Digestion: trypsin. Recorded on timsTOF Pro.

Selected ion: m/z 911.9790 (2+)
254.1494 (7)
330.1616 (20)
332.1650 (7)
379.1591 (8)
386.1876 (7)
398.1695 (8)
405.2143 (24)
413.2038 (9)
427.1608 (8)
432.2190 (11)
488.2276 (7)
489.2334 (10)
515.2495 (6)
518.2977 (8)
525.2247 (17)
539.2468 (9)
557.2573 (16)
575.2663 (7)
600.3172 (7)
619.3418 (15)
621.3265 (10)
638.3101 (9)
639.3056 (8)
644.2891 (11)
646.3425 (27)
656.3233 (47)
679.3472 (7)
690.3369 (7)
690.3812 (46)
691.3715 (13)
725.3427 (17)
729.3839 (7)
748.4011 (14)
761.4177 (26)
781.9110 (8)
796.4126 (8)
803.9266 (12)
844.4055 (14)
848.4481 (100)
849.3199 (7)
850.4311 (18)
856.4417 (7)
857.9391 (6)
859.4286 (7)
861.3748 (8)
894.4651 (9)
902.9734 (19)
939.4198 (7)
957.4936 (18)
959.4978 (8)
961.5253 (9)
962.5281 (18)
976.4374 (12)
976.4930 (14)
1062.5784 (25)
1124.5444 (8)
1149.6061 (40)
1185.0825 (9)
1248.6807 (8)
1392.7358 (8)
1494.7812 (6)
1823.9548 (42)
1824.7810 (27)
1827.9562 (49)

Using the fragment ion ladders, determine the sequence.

The precursor, m/z 911.9790 with charge state 2+, has neutral mass 1821.943 Da.

y series | from C-terminus | start H2O + H+ (19.018):
y 405.2143: +386.1965 = a gap of unknown composition
y 518.2977: +113.0834 = L/I
y 619.3418: +101.0441 = T
y 690.3812: +71.0394 = A
y 761.4177: +71.0365 = A
y 848.4481: +87.0304 = S
y 961.5253: +113.0772 = L/I
y 1062.5784: +101.0531 = T
y 1149.6061: +87.0277 = S
y 1248.6807: +99.0746 = V
y 1392.7358: +144.0551 = a gap (could be G + S, in either order)
Step from the final y ion to the whole peptide (MH+): 430.21 = a gap of unknown composition

b ions read from the N-terminal end; the starting point is a proton (1.007):
b 330.1616: +329.1543 = a gap of unknown composition
b 488.2276: +158.0660 = a gap (could be A + S, or G + T, in either order)
b 575.2663: +87.0387 = S

Between the cleavages of b 330.1616 and y 1392.7358, by the precursor mass: 101.06 = T
Between the cleavages of b 488.2276 and y 1392.7358, by the precursor mass: 57.01 = G

Partial sequence: <gap 329.1543>TGSVSTLSAATL<gap 386.1965>. L = Leu or Ile.

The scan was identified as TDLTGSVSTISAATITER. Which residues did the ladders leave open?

Gap 329.1543 -> TDL (329.159)
Gap 386.1965 -> TER (386.191)
Calculated mass 1821.932 Da; observed 1821.943 Da.

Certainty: 99%
Assigned peaks: y8 at 848.45, b7-H2O at 656.32, y6 at 690.38, y11 at 1149.61, y7 at 761.42, y10 at 1062.58, y3 at 405.21, b3 at 330.16, precursor-H2O++ at 902.97, b10-H2O at 957.49, b6-H2O at 557.26, y5 at 619.34, b9-H2O at 844.41, y16++ at 803.93, b4-H2O at 413.20, y9 at 961.53, y12 at 1248.68, y4 at 518.30, y14 at 1392.74, b5 at 488.23, b6 at 575.27